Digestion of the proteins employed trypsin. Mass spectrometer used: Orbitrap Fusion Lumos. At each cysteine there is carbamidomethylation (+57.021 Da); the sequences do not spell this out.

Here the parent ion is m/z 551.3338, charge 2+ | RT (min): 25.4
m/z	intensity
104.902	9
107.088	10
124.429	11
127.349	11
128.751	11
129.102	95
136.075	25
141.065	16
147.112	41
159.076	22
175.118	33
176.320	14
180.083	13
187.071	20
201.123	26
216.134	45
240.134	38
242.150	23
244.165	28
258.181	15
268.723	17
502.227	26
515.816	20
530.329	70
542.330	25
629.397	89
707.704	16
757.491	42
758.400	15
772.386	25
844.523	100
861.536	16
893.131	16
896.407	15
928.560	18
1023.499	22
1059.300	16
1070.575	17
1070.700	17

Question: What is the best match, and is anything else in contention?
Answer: ASVSKVIIER
Reliability: high
Alternatives: none found

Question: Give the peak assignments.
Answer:
m/z 175.118: y1
m/z 530.329: y4
m/z 629.397: y5
m/z 757.491: y6
m/z 844.523: y7
m/z 515.816: y9 2+
m/z 159.076: b2
m/z 141.065: b2-H2O
m/z 240.134: b3-H2O
m/z 542.330: prec-H2O 2+
m/z 216.134: int SK

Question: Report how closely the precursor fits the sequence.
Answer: Theoretical m/z = 551.3350, thus error = -2.1 ppm.

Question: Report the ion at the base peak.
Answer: m/z 844.523 is identified as y7, representing the last 7 residues (SKVIIER), charge 1+.